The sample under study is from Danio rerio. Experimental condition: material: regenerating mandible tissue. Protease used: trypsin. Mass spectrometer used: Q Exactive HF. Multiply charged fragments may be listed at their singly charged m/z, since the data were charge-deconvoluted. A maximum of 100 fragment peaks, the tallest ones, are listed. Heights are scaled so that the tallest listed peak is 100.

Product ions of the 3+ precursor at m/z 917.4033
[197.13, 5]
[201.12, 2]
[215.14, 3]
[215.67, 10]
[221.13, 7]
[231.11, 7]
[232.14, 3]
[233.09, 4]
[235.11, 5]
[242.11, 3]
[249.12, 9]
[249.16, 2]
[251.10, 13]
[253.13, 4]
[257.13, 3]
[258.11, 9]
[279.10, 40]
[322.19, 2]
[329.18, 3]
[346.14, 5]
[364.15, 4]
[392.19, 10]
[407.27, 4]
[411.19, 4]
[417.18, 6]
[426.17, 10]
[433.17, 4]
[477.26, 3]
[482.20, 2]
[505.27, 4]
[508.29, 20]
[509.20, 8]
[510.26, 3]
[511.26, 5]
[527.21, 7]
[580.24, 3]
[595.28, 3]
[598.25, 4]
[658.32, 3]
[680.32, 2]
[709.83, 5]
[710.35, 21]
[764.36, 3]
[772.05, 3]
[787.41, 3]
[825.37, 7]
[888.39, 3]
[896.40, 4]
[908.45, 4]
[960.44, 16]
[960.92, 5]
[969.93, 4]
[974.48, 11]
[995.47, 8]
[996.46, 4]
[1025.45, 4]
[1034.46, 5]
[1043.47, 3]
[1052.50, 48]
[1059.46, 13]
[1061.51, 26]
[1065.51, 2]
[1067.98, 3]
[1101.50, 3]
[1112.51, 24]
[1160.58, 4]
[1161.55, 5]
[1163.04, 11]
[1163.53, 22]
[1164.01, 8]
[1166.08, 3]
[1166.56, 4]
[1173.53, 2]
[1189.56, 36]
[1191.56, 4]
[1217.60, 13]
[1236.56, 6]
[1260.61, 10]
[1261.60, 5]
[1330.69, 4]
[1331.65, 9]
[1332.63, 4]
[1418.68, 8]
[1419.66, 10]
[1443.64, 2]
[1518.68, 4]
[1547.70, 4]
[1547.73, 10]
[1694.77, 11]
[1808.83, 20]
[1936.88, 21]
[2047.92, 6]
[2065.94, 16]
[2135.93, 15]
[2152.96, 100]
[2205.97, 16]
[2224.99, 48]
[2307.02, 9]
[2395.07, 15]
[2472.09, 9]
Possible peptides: {"YDFTASEQNFESAAHGGLDSDSVFR": "confident, 99%"}
Modifications: none
Molecular formula: C119H168N32O44
Intensity explained: 65%
Backbone bonds with an ion: 19 of 24
Neutral mass: 2749.188 Da
Fragment assignments: 221.13: int(FT-CO); 231.11: int(FT-H2O); 249.12: int(FT); 251.10: a2; 258.11: int(EQ); 279.10: b2; 322.19: y2; 346.14: int(DFT-H2O); 364.15: int(DFT); 426.17: b3; 508.29: y4; 509.20: b4-H2O; 527.21: b4; 580.24: b5-H2O; 595.28: y11²⁺; 598.25: b5; 709.83: y14²⁺; 710.35: y6; 825.37: y7; 896.40: y17-NH3²⁺; 960.44: y18-NH3²⁺; 995.47: y9; 1052.50: y10; 1067.98: y20-H2O²⁺; 1112.51: y21²⁺; 1163.04: y22²⁺; 1163.53: y22²⁺ 13C; 1189.56: y11; 1236.56: y23²⁺; 1260.61: y12; 1331.65: y13; 1418.68: y14; 1547.70: y15; 1694.77: y16; 1808.83: y17; 1936.88: y18; 2047.92: y19-H2O; 2065.94: y19; 2135.93: y20-NH3; 2152.96: y20; 2205.97: y21-H2O; 2307.02: y22-H2O; 2472.09: y23